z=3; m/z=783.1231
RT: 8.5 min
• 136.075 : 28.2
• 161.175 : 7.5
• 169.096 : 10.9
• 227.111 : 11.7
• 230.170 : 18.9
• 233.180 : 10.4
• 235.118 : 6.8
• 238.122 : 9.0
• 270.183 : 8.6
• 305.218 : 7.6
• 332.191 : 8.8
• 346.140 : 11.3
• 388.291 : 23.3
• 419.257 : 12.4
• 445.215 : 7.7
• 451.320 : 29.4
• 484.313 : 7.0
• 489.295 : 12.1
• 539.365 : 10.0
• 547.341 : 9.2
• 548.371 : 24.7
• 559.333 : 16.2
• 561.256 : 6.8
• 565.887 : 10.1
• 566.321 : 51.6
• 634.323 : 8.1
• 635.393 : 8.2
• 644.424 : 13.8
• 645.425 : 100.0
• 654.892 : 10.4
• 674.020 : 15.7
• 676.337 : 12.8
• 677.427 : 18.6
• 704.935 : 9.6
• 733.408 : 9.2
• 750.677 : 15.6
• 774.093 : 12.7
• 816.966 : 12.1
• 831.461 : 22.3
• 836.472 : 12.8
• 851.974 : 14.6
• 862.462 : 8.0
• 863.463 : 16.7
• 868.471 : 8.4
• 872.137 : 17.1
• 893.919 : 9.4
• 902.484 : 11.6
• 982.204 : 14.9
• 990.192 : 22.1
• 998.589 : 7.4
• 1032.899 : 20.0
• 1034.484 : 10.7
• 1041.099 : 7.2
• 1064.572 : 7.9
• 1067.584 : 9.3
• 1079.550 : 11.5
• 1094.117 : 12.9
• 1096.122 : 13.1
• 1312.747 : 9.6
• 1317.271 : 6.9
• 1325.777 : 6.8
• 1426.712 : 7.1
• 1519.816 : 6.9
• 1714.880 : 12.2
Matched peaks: 136.075 (Imm-Y), 419.257 (b1), 451.320 (y1), 539.365 (y4^2), 548.371 (y2), 566.321 (b2), 645.425 (y3), 677.427 (internal PFK(+304.21)), 851.974 (b9^2), 863.463 (b5)
Call: (+304.21)-NFPAEYPFK(+304.21)PPK(+304.21) (confident)
Mods: a TMTpro tag on the N-terminus, a TMTpro tag on K9 and a TMTpro tag on K12
Molecular formula: C95[13C]21H174N18[15N]6O26
Precursor mass error: -3.5 ppm
Intensity explained: 33%
Cleavages seen: 7 of 11
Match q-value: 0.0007
Species: Homo sapiens
Specificity: one end was not made by the enzyme

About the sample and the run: Organism of origin: Homo sapiens. The peptides result from digestion with trypsin. MS instrument: Orbitrap Astral | fragmentation: HCD.